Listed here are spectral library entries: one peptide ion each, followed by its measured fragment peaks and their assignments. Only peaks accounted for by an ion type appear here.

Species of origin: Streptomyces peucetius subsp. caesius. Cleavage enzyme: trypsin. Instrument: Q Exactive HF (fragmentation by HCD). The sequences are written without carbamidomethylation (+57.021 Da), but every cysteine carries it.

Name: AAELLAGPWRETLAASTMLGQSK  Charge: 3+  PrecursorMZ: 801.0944
197.129 490 internal-TL-H2O
199.181 195 internal-LL-CO
201.088 205 internal-AE
215.140 761 internal-TL
225.123 318 internal-EL-H2O
227.176 187 internal-LL
234.146 408 y2
243.134 512 internal-EL
272.124 999 b3
314.173 253 internal-AEL
357.214 191 a4
385.210 596 b4
419.225 857 y4
498.293 291 b5
532.311 465 y5
569.325 157 b6
663.345 298 y6
764.402 220 y7
851.432 449 y8
888.457 158 y16++
916.967 429 y17++
922.465 395 y9
952.491 490 y18++
993.500 377 y10
1009.026 200 y19++
1009.525 332 y19++ isotope
1295.662 166 b12
Estimated confidence: 0.99

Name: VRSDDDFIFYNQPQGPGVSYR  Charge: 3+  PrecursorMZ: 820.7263
175.119 182 y1
226.119 94 internal-QP
243.110 94 internal-NQ
278.114 105 internal-YN
425.218 183 y3
480.752 110 y9++
573.266 91 b5
678.357 145 y6
688.289 223 b6
735.381 294 y7
835.359 325 b7
863.436 71 y8
920.446 130 a8
948.441 503 b8
960.490 999 y9
1067.517 124 a9
1071.533 66 y10-NH3
1088.536 167 y10
1095.508 371 b9
1202.598 93 y11
1230.588 80 p++
1258.553 146 b10
1472.677 70 a12
1500.684 101 b12
Estimated confidence: 0.99

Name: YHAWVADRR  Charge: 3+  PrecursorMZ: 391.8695
110.072 999 immonium H
112.087 197 immonium R-NH3
136.076 925 immonium Y
166.114 483 y2++
175.119 802 y1
273.135 184 a2
301.129 302 b2
331.220 253 y2
337.515 521 y8+++
386.195 117 p-NH3+++
401.720 240 y6++
437.239 605 y7++
500.257 156 y4-NH3
505.767 138 y8++
Estimated confidence: 0.99